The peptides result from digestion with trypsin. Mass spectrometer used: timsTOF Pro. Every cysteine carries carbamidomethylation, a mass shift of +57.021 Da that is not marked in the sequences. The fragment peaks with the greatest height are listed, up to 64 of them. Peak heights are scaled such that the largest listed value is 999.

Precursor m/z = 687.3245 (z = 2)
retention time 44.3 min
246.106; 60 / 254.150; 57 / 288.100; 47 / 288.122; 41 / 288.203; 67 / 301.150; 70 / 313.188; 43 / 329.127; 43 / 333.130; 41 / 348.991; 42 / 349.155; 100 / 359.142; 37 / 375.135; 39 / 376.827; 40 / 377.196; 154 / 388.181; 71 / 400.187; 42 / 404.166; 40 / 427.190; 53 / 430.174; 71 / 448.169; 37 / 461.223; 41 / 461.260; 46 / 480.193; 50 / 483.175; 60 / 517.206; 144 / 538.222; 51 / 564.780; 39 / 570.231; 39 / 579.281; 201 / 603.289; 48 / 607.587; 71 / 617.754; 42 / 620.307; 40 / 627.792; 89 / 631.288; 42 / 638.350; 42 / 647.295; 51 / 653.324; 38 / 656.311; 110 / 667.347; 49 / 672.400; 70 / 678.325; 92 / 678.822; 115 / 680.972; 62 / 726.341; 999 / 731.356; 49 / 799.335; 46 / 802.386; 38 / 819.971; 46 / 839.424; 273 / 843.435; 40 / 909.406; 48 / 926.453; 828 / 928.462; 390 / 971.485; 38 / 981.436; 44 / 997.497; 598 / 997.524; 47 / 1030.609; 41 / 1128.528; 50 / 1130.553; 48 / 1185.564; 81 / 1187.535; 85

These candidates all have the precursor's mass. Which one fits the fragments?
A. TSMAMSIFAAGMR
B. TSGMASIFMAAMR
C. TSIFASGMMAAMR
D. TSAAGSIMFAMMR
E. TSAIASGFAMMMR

Answer: B
b and y ions with a match: 1 for A, 10 for B, 3 for C, 2 for D and 1 for E.

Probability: 99%
Fragment assignments: 246.11 is b3, 359.14 is b4-H2O, 377.20 is y3, 430.17 is b5-H2O, 517.21 is b6-H2O, 564.78 is y10++, 579.28 is y5, 627.79 is y12-H2O++, 678.33 is precursor-H2O++, 678.82 is precursor-NH3++, 726.34 is y6, 839.42 is y7, 926.45 is y8, 997.50 is y9, 1128.53 is y10, 1185.56 is y11